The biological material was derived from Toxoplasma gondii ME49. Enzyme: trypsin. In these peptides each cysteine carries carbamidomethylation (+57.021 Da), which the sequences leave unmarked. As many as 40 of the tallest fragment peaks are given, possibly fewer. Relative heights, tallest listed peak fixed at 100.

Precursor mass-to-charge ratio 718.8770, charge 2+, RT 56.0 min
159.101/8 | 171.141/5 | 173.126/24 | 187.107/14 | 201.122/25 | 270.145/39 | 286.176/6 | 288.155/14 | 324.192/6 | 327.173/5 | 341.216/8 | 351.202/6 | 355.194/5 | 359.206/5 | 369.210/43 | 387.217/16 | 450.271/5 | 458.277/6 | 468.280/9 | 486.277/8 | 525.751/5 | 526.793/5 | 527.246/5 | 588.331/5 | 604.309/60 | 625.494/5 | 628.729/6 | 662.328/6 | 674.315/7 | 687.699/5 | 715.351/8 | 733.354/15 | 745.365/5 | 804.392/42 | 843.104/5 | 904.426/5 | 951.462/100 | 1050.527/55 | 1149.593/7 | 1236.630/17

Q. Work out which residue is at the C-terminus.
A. K = lysine.

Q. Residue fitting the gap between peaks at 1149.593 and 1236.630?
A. A difference of 87.037 is observed; it matches serine (S), residue mass 87.032.

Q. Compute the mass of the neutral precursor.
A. M = (m/z − 1.00728) × 2 = 1435.739 Da.

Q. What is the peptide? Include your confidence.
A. SLSVVFAEPSAAMK
Certainty: 99%

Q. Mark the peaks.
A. 173.13 is a2, 187.11 is internal SV, 201.12 is b2, 270.15 is b3-H2O, 286.18 is internal SVV, 288.16 is b3, 369.21 is b4-H2O, 468.28 is b5-H2O, 604.31 is y6, 715.35 is y7-H2O, 733.35 is y7, 804.39 is y8, 951.46 is y9, 1050.53 is y10, 1149.59 is y11, 1236.63 is y12

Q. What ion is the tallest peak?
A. m/z 951.462 is y9: the last 9 residues (FAEPSAAMK), charge 1+.